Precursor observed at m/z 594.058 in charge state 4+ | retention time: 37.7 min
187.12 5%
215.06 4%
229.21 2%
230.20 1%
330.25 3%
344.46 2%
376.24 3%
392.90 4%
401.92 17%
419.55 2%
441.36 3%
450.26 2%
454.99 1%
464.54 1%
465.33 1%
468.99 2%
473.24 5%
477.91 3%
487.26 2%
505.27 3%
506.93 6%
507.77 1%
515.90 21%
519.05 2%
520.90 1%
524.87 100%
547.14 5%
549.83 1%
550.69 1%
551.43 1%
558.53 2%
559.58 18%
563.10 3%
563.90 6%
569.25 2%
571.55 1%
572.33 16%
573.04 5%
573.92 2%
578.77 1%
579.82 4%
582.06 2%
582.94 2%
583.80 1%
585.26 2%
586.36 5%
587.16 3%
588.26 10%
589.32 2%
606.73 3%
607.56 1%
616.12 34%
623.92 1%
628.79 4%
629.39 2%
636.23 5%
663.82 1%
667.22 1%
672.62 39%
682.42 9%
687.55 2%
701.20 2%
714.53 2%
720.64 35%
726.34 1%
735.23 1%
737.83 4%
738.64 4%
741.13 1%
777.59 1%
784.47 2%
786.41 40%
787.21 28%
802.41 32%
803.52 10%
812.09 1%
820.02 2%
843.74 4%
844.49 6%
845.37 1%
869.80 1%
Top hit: TLDK(+229.16)DPMLLSGTHVMEGSGR
Chance of being right: 99%
PTMs: a TMT 6/10/11-plex tag on K4; Calculated monoisotopic mass: 2372.2031 Da; Intensity explained: 69%; Backbone bonds with an ion: 10 of 19; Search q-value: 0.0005
Matched peaks:
187.12,a2
330.25,b3
376.24,y4
401.92,b5 2+
505.27,y5
515.90,y10 2+ or b7 2+
524.87,y15 3+
559.58,y11 2+
572.33,b8 2+
616.12,y12 2+
636.23,y6
672.62,b10 2+ or y13 2+
682.42,y17 3+
720.64,y18 3+
737.83,y14 2+
786.41,y15 2+
802.41,b5
803.52,b5 M+1
820.02,b13 2+

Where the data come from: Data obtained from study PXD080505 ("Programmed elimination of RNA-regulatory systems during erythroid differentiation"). The study's record names Homo sapiens and Mus musculus. Experimental condition: material: sorted blood reticulocytes; method: TMT multiplexed, SPS-MS3 with FAIMS; fraction: BPRP fraction 01. The proteins had been digested by trypsin. Fragmentation = CID. Expect fragment mass errors of up to 0.5 m/z.